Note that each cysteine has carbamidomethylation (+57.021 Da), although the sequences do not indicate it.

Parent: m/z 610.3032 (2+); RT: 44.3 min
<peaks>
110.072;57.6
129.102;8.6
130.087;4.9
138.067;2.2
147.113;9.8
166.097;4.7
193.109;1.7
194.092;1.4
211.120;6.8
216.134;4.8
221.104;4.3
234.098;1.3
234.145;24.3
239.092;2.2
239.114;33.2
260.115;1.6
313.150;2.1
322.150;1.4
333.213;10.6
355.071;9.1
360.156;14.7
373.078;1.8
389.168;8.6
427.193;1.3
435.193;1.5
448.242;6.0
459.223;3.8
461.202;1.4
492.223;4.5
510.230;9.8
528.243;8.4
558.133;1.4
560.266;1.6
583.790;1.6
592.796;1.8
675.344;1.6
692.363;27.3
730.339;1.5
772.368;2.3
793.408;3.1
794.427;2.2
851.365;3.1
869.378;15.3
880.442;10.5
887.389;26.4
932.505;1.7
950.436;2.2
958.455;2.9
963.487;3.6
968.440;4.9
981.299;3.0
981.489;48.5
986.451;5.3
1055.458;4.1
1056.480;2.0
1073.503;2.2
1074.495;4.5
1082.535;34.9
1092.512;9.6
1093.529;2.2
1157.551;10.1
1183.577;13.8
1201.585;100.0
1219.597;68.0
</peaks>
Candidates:
1) HTTSTPFDVSK, secure, 99%
Molecular formula: C53H82N14O19
Calculated mass: 1218.5881 Da
Precursor error: +3.1 ppm
Explained intensity: 69%
Bond coverage: 10 of 10
Stretches of unproven order: none
Assignments: 1219.60 [parent], 110.07 [imm. H], 981.49 [y9], 1082.54 [y10], 239.11 [b2], 692.36 [y6], 887.39 [b8], 234.15 [y2], 869.38 [b8-H2O], 360.16 [int PFD], 333.21 [y3], 880.44 [y8], 510.23 [b5-H2O], 147.11 [y1], 129.10 [y1-H2O], 528.24 [b5], 211.12 [a2], 448.24 [y4], 986.45 [b9], 130.09 [y1-NH3], 968.44 [b9-H2O], 216.13 [y2-H2O], 221.10 [b2-H2O], 459.22 [int PFDV], 963.49 [y9-H2O], 793.41 [y7], 772.37 [b7], 313.15 [b6^2], 435.19 [b8-H2O^2], 461.20 [int TPFD], 322.15 [b3-H2O], 427.19 [b4]

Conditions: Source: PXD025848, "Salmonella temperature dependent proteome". Taxonomy: Salmonella enterica subsp. enterica serovar Typhimurium str. 14028S. The study examines how Salmonella Typhimurium adapts its proteome to growth outside the host, combining nutrient-rich (LB) or minimal (PCN) medium with growth temperatures from 8 °C to 37 °C. Whole-cell lysates of wild-type cultures at late-log phase were analysed by label-free quantification, with three biological replicates per condition. Each lower temperature was compared with 37 °C in the same medium. Recorded for this sample: strain: 14028s (NCTC 12023); genotype: wild type; material: whole cell lysate; treatment: growth temperature 20 °C; medium: LB medium. Digestion of the proteins employed trypsin. What were the spectra measured on? Q Exactive.